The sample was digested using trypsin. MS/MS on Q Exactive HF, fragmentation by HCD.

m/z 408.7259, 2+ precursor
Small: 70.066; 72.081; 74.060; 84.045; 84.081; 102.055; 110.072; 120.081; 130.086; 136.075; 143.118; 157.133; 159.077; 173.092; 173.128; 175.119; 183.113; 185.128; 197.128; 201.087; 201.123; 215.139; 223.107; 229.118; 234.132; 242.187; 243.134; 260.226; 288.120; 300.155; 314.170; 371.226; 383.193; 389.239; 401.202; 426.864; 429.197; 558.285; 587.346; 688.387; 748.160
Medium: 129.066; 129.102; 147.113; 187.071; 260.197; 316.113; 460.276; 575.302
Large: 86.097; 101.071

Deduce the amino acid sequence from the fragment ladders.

The 2+ precursor at m/z 408.7259 corresponds to a neutral mass of 815.437 Da.

The y ladder begins at 19.018 (water plus a proton) and is read from the C-terminus:
y1 147.113: +128.095 = K
y2 260.197: +113.084 = L/I
y3 389.239: +129.042 = E
y4 460.276: +71.037 = A
y5 575.302: +115.026 = D
y6 688.387: +113.085 = L/I
Step from the last y ion to MH+: 128.06 = a gap consistent with Q, or A + G

These singly charged ions give only part of the sequence: [gap 128.06]LDAELK. Mass does not tell L from I, so L stands for either.

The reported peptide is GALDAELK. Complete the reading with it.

The gap of 128.06 is GA, calculated 128.059.
Peptide mass: 815.439 Da (calculated).

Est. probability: 0.99
Identified fragments: y1 (147.113); y2 (260.197); y3 (389.239); y4 (460.276); y5 (575.302); y6 (688.387); b2 (129.066); y1-H2O (129.102); y1-NH3 (130.086); y2-H2O (242.187); y3-H2O (371.226); a2 (101.071); int AL-CO (157.133); int DA-CO (159.077); int AE-CO (173.092); int AL (185.128); int DA (187.071); int AE (201.087); int LD-CO (201.123); int EL-CO (215.139); int LD (229.118); int EL (243.134); int ALD (300.155); int AEL (314.170); int DAE (316.113); int LDAE (429.197); imm. E-H2O (84.045); imm. K-NH3 (84.081); imm. L/I (86.097); imm. E (102.055)